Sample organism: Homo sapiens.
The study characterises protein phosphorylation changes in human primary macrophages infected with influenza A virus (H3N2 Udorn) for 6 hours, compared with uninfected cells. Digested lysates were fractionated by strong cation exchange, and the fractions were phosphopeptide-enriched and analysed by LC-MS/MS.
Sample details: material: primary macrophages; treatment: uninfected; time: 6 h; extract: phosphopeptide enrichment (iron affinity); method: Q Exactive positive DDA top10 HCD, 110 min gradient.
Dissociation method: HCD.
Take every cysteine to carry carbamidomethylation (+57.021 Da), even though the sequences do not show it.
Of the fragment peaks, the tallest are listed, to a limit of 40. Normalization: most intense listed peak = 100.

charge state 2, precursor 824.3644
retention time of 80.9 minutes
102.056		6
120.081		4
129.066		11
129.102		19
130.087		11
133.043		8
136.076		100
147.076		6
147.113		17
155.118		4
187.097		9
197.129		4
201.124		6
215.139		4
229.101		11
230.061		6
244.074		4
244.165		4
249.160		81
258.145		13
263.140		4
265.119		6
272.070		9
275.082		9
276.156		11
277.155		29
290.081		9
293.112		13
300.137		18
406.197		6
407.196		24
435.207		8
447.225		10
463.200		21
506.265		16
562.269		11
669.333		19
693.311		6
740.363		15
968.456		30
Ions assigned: 147.113 -> y1 +K, 276.156 -> y2 +E, 407.196 -> y3 +M, 506.265 -> y4 +V, 669.333 -> y5 +Y, 740.363 -> y6 +A, 968.456 -> y8 +PM, 277.155 -> b2 +LY, 406.197 -> b3 +E, 129.102 -> y1-H2O, 130.087 -> y1-NH3, 258.145 -> y2-H2O, 249.160 -> a2, 229.101 -> int. PM, 263.140 -> int. YV, 265.119 -> int. YE-CO, 272.070 -> int. EC-H2O, 275.082 -> int. CN, 290.081 -> int. EC, 293.112 -> int. YE, 300.137 -> int. PMA, 463.200 -> int. PMAY, 562.269 -> int. PMAYV, 693.311 -> int. PMAYVM, 102.056 -> E immonium, 133.043 -> C(cam) immonium, 136.076 -> Y immonium
Proposed peptide: LYECNPMAYVMEK, very high
PTMs: only the fixed ones
Chemical formula: C72H110N16O22S3
Mass error: -0.0 ppm
Backbone bonds with an ion: 9 of 12
Taxon: Homo sapiens